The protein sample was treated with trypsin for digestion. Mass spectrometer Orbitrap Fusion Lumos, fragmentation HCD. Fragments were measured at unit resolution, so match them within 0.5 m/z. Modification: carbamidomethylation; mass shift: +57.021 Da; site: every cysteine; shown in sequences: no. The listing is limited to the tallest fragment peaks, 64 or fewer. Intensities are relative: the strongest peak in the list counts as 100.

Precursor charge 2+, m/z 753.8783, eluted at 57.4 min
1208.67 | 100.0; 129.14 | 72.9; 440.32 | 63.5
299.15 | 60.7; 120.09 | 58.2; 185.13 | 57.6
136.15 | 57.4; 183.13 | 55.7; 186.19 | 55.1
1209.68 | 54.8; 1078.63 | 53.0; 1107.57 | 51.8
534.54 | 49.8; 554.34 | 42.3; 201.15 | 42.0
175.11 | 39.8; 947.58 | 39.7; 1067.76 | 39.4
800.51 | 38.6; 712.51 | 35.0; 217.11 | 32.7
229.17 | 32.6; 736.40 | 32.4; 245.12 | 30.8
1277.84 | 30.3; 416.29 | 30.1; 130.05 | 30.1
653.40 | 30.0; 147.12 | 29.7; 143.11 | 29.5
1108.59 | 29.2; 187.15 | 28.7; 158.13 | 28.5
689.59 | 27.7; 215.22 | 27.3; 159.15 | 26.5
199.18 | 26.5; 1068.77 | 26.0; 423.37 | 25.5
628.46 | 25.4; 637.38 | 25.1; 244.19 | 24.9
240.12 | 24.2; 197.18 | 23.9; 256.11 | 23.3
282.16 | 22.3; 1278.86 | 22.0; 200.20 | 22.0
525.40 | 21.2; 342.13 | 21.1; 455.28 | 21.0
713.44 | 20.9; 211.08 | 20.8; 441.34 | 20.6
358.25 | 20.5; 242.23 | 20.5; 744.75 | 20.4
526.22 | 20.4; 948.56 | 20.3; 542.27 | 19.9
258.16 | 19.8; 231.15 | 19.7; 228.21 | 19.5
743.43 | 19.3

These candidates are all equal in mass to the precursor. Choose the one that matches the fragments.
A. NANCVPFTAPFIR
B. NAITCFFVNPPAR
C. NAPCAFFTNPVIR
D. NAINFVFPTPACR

The peptide is NAITCFFVNPPAR (B).

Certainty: secure
Annotated peaks:
ion	m/z
y10	1208.67
y4	440.32
b3	299.15
imm F	120.09
y10 isotope	1209.68
y9	1107.57
y5	554.34
y1	175.11
y8	947.58
y7	800.51
y6	653.40
y9 isotope	1108.59
a2 or y1-NH3	158.13
y4-NH3	423.37
b3-NH3	282.16
y4 isotope	441.34
prec-H2O 2+	744.75
y8 isotope	948.56
b5-H2O	542.27
y2-H2O	228.21